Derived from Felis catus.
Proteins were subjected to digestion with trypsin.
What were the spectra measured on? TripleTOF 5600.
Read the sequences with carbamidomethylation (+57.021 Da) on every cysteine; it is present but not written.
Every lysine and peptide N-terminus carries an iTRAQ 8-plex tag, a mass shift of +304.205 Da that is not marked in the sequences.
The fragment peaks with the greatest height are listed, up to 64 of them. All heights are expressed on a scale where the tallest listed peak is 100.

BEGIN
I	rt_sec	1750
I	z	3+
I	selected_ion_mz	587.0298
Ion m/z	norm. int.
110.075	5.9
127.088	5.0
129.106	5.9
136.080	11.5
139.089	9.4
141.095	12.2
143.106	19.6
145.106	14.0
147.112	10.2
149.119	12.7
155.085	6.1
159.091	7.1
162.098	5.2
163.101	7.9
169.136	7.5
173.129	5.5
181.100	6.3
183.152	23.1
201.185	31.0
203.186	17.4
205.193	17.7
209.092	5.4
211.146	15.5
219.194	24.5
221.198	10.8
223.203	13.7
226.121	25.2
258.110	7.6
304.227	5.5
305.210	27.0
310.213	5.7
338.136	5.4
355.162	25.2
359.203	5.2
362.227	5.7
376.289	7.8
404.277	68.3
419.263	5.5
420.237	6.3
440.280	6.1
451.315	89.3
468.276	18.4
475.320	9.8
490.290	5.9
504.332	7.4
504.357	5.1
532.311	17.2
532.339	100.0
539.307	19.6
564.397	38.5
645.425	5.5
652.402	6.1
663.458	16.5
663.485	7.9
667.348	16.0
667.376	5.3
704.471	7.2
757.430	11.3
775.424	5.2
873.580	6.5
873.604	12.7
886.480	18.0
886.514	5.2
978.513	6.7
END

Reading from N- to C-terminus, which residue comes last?
Lysine (K).

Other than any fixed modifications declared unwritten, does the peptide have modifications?
None.

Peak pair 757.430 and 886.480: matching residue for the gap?
Taking the difference yields 129.050, in agreement with glutamate (E), residue mass 129.043.

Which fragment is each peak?
tag ion: 305.210
a1: 376.289
b1: 404.277
y1: 451.315
a2: 504.332
b2: 532.339
y2: 564.397
y3: 663.458
b4: 757.430
y5: 873.604
b5: 886.480

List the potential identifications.
1. VQPQEPLVLK [almost certain]

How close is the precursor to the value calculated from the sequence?
The calculated m/z is 587.0361, so the error is -10.7 ppm.

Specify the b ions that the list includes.
b1, b2, b4 and b5.

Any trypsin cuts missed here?
Missed sites: 0.

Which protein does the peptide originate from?
Serine peptidase inhibitor, Kunitz type 1 (SPINT1, A0ABI7XHJ0), residues 168 to 177.